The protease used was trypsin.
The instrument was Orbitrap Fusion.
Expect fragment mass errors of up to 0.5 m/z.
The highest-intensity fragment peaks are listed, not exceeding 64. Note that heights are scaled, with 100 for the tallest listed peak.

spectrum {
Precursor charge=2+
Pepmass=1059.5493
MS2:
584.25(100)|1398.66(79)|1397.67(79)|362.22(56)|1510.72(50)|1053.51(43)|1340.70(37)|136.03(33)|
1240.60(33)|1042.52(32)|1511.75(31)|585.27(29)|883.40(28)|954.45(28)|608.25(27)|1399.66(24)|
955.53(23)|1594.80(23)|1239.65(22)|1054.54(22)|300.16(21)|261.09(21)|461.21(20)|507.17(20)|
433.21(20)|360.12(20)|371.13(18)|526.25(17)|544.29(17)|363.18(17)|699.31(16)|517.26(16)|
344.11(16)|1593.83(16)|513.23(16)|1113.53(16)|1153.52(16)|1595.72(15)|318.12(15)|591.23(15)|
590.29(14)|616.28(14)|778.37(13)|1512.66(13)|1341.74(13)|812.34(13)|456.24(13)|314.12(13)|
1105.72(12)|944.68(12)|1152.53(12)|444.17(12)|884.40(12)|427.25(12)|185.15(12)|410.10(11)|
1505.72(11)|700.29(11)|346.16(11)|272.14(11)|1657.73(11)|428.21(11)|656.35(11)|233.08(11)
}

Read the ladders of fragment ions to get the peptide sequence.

At charge 2+, a precursor m/z of 1059.5493 gives a neutral mass of 2117.084 Da.

y ladder as read from the C-terminus, with water plus a proton (19.018) as the base:
y2 272.14: +253.12 = possibly P + R
y4 456.24: +184.10 = possibly A + L/I, or P + S
y5 513.23: +56.99 = G
y6 584.25: +71.02 = A
y7 699.31: +115.06 = D
y8 812.34: +113.03 = L/I
y9 883.40: +71.06 = A
y10 954.45: +71.05 = A
y11 1053.51: +99.06 = V
y12 1152.53: +99.02 = V
y13 1239.65: +87.12 = S
y14 1340.70: +101.05 = T
y15 1397.67: +56.97 = G
y16 1510.72: +113.05 = L/I
y17 1657.73: +147.01 = perhaps F, or M(+15.99)
The whole peptide (MH+) lies 460.36 above the last y ion, matching a gap, left open

Stepping through the b ions from the N-terminus, beginning from a proton (1.007):
b? 362.22: +361.21 = a gap, left open
b? 461.21: +98.99 = V
b? 608.25: +147.04 = perhaps F, or M(+15.99)
b? 778.37: +170.12 = possibly A + V, or G + L/I

Reading, N- to C-terminus: <gap 361.21>V<gap 147.04>LGTSVVAALDAG<gap 184.10><gap 253.12> (unresolved stretches are given as masses). Any L could be I.

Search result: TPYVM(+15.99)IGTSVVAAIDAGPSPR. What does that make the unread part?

- TPY: calculated 361.164, observed 361.21
- M(+15.99): calculated 147.035, observed 147.04
- PS: calculated 184.085, observed 184.10
- PR: calculated 253.154, observed 253.12
Whole peptide: calculated 2117.083 Da, measured 2117.084.

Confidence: firm
Identified fragments: 272.14 y2 +PR | 456.24 y4 +PS | 513.23 y5 +G | 584.25 y6 +A | 699.31 y7 +D | 812.34 y8 +I | 883.40 y9 +A | 954.45 y10 +A | 1053.51 y11 +V | 1152.53 y12 +V | 1239.65 y13 +S | 1340.70 y14 +T | 1397.67 y15 +G | 1510.72 y16 +I | 1657.73 y17 +M(+15.99) | 362.22 b3 +TPY | 461.21 b4 +V | 608.25 b5 +M(+15.99) | 778.37 b7 +IG | 344.11 b3-18 | 444.17 b4-17 | 590.29 b5-18 | 591.23 b5-17 | 433.21 a4 | 136.03 immonium Y | 363.18 b3 isotope | 585.27 y6 isotope | 884.40 y9 isotope | 1054.54 y11 isotope | 1341.74 y14 isotope | 1398.66 y15 isotope | 1511.75 y16 isotope